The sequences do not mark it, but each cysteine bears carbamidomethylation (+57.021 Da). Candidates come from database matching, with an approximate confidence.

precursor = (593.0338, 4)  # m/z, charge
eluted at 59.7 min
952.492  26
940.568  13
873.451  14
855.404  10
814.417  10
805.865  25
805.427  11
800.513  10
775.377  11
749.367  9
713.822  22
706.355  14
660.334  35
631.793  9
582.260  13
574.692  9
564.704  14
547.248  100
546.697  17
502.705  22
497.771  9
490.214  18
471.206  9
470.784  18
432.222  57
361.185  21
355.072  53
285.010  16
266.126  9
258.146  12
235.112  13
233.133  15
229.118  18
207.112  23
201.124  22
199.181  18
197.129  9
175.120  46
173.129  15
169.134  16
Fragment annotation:
175.12: y1 +R
361.19: y3 +AD
432.22: y4 +A
547.25: y5 +D
660.33: y6 +L
873.45: y9 +GGV
582.26: b11 2+
631.79: b12 2+ +V
805.87: b16 2+
855.40: b17 2+ +V
201.12: int. LD-CO
229.12: int. LD
266.13: int. HQ
Best match: SPHQGFM(+15.99)PGAHVFSGGVLDAADR
Probability: 90%
Modifications: oxidation on M7
Elemental formula: C103H153N31O32S
Mass error: +1.8 ppm
Share of listed intensity explained: 47%
Bond coverage: 9 of 22
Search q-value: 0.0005
From protein: Acyl-coenzyme A diphosphatase NUDT19 (NUDT19, A8MXV4)
Neutral mass: 2368.106 Da

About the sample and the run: The sample is from Homo sapiens. Sample conditions: time: 1 h; method: label-free. The enzyme used for digestion was trypsin. Fragmentation technique: HCD.